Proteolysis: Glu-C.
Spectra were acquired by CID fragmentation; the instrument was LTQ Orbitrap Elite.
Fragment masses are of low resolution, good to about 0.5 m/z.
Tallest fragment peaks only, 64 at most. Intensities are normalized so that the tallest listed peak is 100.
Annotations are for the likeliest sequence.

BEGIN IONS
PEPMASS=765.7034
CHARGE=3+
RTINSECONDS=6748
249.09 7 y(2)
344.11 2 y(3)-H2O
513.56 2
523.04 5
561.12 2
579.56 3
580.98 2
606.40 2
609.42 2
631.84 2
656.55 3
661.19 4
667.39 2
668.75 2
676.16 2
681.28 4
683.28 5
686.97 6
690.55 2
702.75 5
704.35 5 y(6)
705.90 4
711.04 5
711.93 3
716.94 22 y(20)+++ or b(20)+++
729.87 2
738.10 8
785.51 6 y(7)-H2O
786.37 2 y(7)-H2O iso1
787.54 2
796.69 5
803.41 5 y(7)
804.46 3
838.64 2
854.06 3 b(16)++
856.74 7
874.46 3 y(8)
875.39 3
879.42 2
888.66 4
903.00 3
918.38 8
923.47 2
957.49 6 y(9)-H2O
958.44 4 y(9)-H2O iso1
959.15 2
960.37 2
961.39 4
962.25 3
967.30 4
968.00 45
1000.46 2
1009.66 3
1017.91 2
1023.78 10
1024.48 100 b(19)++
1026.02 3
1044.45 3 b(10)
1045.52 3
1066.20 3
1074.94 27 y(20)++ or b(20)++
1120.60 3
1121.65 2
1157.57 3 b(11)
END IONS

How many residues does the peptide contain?
21 amino acid residues.

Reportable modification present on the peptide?
No modifications to list.

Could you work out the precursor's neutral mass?
2294.088 Da, found by subtracting 1.00728 from the m/z and multiplying the difference by 3.

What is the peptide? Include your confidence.
FMGHQDAAADIYTAVDKVLTE, probability 99%

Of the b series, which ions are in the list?
b10, b11, b16 and b19.

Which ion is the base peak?
m/z 1024.48 corresponds to b(19)++, i.e. the first 19 residues (FMGHQDAAADIYTAVDKVL), charge 2+.